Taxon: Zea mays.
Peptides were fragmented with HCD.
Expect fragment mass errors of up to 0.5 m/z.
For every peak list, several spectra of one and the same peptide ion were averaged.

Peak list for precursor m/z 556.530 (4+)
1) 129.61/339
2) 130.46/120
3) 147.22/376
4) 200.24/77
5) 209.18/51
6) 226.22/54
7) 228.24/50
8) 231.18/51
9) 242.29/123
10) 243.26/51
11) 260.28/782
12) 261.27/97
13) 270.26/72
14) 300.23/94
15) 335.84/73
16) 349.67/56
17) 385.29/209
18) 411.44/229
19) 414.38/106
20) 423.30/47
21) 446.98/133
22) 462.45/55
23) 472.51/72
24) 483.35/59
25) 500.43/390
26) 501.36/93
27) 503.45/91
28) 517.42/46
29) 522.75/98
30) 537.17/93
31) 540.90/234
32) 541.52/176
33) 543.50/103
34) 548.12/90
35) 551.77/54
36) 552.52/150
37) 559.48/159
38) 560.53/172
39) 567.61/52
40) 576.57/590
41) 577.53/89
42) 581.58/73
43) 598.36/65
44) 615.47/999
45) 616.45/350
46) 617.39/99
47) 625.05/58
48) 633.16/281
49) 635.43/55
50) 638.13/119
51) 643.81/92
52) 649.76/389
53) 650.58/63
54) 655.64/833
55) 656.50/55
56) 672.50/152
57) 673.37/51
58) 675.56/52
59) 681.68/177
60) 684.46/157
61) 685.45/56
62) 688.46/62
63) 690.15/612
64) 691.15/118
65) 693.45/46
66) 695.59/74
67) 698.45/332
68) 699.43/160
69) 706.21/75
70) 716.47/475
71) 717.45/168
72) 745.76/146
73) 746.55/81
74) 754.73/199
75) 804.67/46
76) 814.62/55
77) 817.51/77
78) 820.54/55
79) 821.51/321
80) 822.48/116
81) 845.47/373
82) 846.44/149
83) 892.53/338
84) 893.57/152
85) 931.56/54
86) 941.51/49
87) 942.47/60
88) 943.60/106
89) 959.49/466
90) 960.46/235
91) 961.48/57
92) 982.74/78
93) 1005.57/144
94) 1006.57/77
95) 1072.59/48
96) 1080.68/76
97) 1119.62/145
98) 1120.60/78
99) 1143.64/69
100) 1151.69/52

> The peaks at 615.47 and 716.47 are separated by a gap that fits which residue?
Observed difference: 101.00. Matching residue: threonine (T). Residue mass: 101.05.

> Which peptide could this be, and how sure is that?
RLDDDTENLAHERVPSDLK (99%)

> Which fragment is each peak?
b5 = 615.47 | b17+++ = 655.64 | y2 = 260.28 | y12++ = 690.15 | y10++ = 576.57 | b6 = 716.47 | b8 = 959.49 | b4 = 500.43 | y1 = 147.22 | b7 = 845.47 | b5 M+1 = 616.45 | b6-H2O = 698.45 | y11++ = 633.16 | b8 M+1 = 960.46 | y9++ = 540.90 | b3 = 385.29 | y13++ = 754.73 | b6 M+1 = 717.45 | y5 = 559.48 | precursor-H2O++++ = 552.52 | b7 M+1 = 846.44 | a2 or y2-H2O = 242.29 | y8 = 943.60 | b13+++ = 522.75 | b9++ or y14+++ = 537.17 | b4 M+1 = 501.36 | y13+++ = 503.45 | b17++ = 982.74 | a7 = 817.51 | y9 = 1080.68 | b2 = 270.26 | b10 = 1143.64 | b5-NH3 = 598.36 | a6 = 688.46 | b8-NH3 = 942.47 | b4-NH3 = 483.35 | y7 = 814.62 | y4 = 462.45 | y10 = 1151.69 | b8-H2O = 941.51 | b9 = 1072.59 | b7++ = 423.30

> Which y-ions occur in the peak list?
y1, y2, y4, y5, y7, y8, y9, y10, y11, y12 and y13.

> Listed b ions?
b2, b3, b4, b5, b6, b7, b8, b9, b10, b13 and b17.

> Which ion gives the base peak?
The ion b5 gives the peak at m/z 615.47; it corresponds to the first 5 residues (RLDDD), charge 1+.

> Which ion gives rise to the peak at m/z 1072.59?
The ion observed at m/z 1072.59 is b9. It represents the first 9 residues (RLDDDTENL), charge 1+.